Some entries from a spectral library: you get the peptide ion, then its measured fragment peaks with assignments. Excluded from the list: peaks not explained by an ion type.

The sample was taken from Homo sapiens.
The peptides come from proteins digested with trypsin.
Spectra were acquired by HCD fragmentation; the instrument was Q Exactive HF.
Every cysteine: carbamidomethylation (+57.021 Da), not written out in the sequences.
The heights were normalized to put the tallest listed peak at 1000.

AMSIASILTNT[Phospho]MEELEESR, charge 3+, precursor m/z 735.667
173.1288 (273) int. SI-CO
175.0903 (799) a_2
175.1194 (122) y_1
198.0877 (112) int. TN-H2O
201.1238 (204) int. SI
203.0853 (416) b_2
215.1395 (118) int. LT
216.0982 (126) int. TN
254.1505 (174) int. SIA-H2O
262.1515 (380) y_2
272.1068 (413) b_3-H2O
272.1608 (226) int. SIA
290.1173 (278) b_3
385.1909 (268) b_4-H2O
385.2451 (101) int. IASI
391.1940 (396) y_3
397.1126 (70) int. TNT[Phospho]
403.2011 (78) b_4
456.2285 (90) b_5-H2O
520.2374 (643) y_4
543.2603 (192) b_6-H2O
553.2449 (124) y_9-H3PO4²⁺
610.2676 (138) y_10-H3PO4²⁺
633.3214 (593) y_5
656.3460 (198) b_7-H2O
660.7920 (196) y_11-H3PO4²⁺
674.3549 (89) b_7
709.7814 (114) y_11²⁺
717.3342 (132) y_12-H3PO4²⁺
744.3532 (86) y_6-H2O
757.3159 (91) y_12-H2O²⁺
762.3644 (906) y_6
766.3206 (72) y_12²⁺
769.4285 (81) b_8-H2O
852.9100 (80) y_15-H3PO4²⁺
873.3953 (92) y_7-H2O
891.4070 (1000) y_7
1022.4478 (272) y_8
1085.5682 (126) b_11-H3PO4
1105.4856 (476) y_9-H3PO4
1219.5275 (199) y_10-H3PO4
1317.5032 (86) y_10
1320.5763 (302) y_11-H3PO4
1418.5541 (117) y_11
1433.6605 (153) y_12-H3PO4
Assignment confidence: 99%